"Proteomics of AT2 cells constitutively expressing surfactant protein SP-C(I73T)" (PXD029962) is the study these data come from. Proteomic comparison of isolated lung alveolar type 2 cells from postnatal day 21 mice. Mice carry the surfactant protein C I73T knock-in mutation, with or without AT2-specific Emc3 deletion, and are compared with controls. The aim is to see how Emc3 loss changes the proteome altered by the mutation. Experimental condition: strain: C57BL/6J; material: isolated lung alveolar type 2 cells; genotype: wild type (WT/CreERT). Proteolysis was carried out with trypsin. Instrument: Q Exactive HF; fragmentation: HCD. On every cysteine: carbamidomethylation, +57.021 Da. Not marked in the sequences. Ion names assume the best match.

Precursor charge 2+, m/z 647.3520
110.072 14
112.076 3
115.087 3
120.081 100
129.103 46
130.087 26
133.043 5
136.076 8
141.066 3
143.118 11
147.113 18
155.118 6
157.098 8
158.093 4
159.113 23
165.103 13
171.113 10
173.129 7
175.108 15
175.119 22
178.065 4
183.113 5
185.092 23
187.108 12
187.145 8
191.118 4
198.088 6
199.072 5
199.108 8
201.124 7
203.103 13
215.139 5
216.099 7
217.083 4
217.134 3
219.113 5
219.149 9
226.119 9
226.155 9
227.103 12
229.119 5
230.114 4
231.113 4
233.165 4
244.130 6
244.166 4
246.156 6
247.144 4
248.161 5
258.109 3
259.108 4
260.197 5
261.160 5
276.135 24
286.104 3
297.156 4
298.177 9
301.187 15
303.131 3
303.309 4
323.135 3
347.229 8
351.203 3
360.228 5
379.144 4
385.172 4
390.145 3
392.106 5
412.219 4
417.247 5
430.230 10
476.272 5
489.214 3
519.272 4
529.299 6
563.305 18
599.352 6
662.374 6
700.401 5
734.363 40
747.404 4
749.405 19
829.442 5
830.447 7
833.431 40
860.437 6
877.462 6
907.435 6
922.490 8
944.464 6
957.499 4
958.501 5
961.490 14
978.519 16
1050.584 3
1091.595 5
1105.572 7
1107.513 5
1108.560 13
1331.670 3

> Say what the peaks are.
mz,ion
129.103,y1-18
130.087,y1-17
147.113,y1
175.108,a2
185.092,b2-18
203.103,b2
260.197,y2
298.177,b3-18
347.229,y3
430.230,y8-18^2+
476.272,y4
563.305,y5
662.374,y6
749.405,y7
860.437,y8-17
877.462,y8
961.490,y9-17
978.519,y9
1091.595,y10

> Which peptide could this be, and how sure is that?
TTLTQSVSESLK
Match confidence: 99%

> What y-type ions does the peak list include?
y1, y2, y3, y4, y5, y6, y7, y8, y9 and y10.

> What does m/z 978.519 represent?
The signal at m/z 978.519 is annotated y9: the last 9 residues (TQSVSESLK), charge 1+.

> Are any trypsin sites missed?
Missed cleavages: none.

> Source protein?
UMP-CMP kinase 2, mitochondrial (Cmpk2, Q3U5Q7), residues 266 to 277.